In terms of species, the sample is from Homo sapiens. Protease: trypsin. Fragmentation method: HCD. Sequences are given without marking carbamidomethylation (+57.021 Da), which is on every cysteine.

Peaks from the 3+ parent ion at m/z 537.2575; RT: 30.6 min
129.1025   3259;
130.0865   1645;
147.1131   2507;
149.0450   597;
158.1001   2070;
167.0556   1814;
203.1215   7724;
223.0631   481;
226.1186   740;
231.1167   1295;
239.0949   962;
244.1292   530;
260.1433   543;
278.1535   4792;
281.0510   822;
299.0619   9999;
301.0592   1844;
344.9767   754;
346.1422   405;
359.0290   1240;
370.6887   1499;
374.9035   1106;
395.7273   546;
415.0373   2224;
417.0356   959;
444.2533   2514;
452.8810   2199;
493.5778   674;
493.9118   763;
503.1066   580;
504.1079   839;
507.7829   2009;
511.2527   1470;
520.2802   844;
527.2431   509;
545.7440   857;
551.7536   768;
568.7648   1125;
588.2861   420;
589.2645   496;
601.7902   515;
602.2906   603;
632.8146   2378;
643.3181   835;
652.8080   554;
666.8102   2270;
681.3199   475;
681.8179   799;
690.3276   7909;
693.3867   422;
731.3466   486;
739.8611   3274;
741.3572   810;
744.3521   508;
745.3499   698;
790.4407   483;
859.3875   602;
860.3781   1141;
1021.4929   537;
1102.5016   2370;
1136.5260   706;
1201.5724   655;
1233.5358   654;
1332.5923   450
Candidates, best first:
#1 MVDKDTERDIEMK: secure
Modified residues: none
Elemental formula: C65H112N18O25S2
Monoisotopic mass: 1608.7487 Da
Precursor mass error: +1.2 ppm
Bonds covered: 9 of 12
Precursor neutral mass: 1608.751 Da
What each peak is:
y1-H2O: 129.1025
y1-NH3: 130.0865
y1: 147.1131
a2: 203.1215
b2: 231.1167
DK internal: 244.1292
y2-H2O: 260.1433
y2: 278.1535
b3: 346.1422
y12^3+: 493.5778
y12^3+ isotope: 493.9118
y8^2+: 511.2527
y4: 520.2802
b9^2+: 545.7440
y9^2+: 568.7648
b5: 589.2645
b10^2+: 602.2906
y10^2+: 632.8146
b11^2+: 666.8102
y11-H2O^2+: 681.3199
y11-NH3^2+: 681.8179
y11^2+: 690.3276
y12-NH3^2+: 731.3466
y12^2+: 739.8611
y8: 1021.4929
y9: 1136.5260